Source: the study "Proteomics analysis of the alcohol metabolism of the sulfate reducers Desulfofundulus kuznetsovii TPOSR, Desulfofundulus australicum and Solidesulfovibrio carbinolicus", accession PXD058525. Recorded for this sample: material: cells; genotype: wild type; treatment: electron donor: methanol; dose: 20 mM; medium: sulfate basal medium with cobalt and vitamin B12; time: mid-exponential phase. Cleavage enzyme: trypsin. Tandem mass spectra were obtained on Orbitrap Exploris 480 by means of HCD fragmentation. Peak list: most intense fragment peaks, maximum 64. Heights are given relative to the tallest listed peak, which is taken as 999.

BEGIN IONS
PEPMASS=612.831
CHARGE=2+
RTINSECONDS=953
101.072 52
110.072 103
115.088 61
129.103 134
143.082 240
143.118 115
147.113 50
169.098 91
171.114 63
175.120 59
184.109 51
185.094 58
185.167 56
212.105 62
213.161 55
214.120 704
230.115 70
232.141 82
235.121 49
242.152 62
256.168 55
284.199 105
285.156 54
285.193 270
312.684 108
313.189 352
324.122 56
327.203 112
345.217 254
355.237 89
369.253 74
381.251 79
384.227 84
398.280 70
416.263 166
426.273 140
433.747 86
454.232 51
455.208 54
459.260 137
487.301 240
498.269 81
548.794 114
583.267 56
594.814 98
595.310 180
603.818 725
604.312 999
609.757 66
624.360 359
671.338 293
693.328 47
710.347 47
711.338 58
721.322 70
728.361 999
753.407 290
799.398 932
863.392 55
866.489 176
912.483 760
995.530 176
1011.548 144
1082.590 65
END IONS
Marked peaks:
m/z 147.113: y_1 +K
m/z 345.217: y_3 +PT
m/z 459.260: y_4 +N
m/z 671.338: y_6 +PD
m/z 728.361: y_7 +G
m/z 799.398: y_8 +A
m/z 912.483: y_9 +L
m/z 1011.548: y_10 +V
m/z 1082.590: y_11 +A
m/z 143.082: b_2 +AA
m/z 214.120: b_3 +A
m/z 313.189: b_4 +V
m/z 426.273: b_5 +L
m/z 129.103: y_1-H2O
m/z 327.203: y_3-H2O
m/z 710.347: y_7-H2O
m/z 711.338: y_7-NH3
m/z 115.088: a_2
m/z 285.193: a_4
m/z 398.280: a_5
m/z 143.118: AV-CO internal
m/z 171.114: AV internal
m/z 184.109: NP-CO internal
m/z 185.167: VL-CO internal
m/z 212.105: NP internal
m/z 213.161: VL internal
m/z 242.152: AAV internal
m/z 284.199: AVL internal
m/z 355.237: AAVL internal
Proposed peptides:
1. AAAVLAGPDNPTK (90%)
Chemical formula: C53H89N15O18 | Explained intensity: 56% | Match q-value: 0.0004 | Observed mass: 1223.647 Da | Stretches of unproven order: P8-D9, P11-T12